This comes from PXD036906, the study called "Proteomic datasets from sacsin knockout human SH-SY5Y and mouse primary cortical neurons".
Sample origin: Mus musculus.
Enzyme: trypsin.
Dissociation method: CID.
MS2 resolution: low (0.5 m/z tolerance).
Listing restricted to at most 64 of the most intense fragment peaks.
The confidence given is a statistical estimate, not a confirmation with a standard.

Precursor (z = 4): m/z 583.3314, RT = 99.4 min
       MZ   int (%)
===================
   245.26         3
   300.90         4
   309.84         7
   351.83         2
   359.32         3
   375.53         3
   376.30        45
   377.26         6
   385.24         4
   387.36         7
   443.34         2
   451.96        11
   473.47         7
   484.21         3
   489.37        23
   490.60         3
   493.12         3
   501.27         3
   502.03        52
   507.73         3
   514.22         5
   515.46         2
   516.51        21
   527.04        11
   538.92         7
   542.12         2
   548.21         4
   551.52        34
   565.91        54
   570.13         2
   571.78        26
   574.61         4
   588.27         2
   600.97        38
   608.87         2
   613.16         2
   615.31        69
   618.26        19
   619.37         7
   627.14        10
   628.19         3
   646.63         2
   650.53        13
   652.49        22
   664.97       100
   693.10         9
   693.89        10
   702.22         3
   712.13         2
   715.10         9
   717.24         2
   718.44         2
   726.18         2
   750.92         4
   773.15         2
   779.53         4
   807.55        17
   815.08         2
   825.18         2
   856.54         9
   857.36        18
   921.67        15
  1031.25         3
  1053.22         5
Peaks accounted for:
  376.30 y1
  377.26 y1 13C
  451.96 b6^2
  489.37 y2 or b2
  502.03 y7^2
  516.51 b7^2
  551.52 y8^2
  565.91 b8^2
  588.27 b3
  600.97 y9^2
  615.31 b9^2
  618.26 y3
  619.37 y3 13C
  650.53 y10^2
  664.97 b10^2
  715.10 y11^2
  750.92 b12^2
  779.53 y12^2
  807.55 b13^2
  815.08 y13^2
  857.36 b14^2
  921.67 y15^2 or b15^2
Best hit: [TMT6plex]-MQVNAEEVVVGDLVEIK[TMT6plex]
Probability: 0.99
Runners-up: -
Elemental formula: C97[13C]8H178N22[15N]2O32S
Error: -0.2 ppm
Matched intensity: 72%
Bond coverage: 12 of 16
Protein match: Sodium/potassium-transporting ATPase subunit alpha-3 (Atp1a3, Q6PIC6)
Location: 168-184
Protein's organism: Mus musculus
Observed mass: 2329.296 Da
Order taken from the database: M1-V3, G11-D12, E15-I16